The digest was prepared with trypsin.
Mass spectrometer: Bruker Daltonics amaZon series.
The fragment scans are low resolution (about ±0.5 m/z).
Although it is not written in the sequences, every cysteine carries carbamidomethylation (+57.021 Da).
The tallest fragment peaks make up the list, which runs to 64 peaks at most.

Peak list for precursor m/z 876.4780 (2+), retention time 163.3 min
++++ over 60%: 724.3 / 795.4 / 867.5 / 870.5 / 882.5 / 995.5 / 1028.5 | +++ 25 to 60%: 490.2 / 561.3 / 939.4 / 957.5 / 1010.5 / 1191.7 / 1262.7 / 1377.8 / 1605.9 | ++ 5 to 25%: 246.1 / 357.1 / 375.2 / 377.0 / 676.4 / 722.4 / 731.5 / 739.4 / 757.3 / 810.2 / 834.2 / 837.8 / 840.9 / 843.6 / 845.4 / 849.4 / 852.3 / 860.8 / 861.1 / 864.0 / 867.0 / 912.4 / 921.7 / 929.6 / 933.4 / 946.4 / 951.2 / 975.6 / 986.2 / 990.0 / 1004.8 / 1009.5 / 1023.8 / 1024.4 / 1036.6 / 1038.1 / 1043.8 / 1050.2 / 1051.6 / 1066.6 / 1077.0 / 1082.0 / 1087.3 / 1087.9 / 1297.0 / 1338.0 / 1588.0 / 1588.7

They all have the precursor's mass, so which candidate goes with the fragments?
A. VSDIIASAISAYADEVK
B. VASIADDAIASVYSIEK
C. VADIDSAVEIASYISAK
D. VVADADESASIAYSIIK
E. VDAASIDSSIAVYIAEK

Answer: A

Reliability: very strong, 99%
Matched peaks:
- y2, 246.1
- y3, 375.2
- y4, 490.2
- y5, 561.3
- y6, 724.3
- b8-H2O, 739.4
- b8, 757.3
- y7, 795.4
- parent-H2O++, 867.5
- b9, 870.5
- y8, 882.5
- a10, 929.6
- b10-H2O, 939.4
- b10, 957.5
- y9, 995.5
- b11-H2O, 1010.5
- b11, 1028.5
- y10, 1066.6
- b12, 1191.7
- b13, 1262.7
- b14, 1377.8
- b16, 1605.9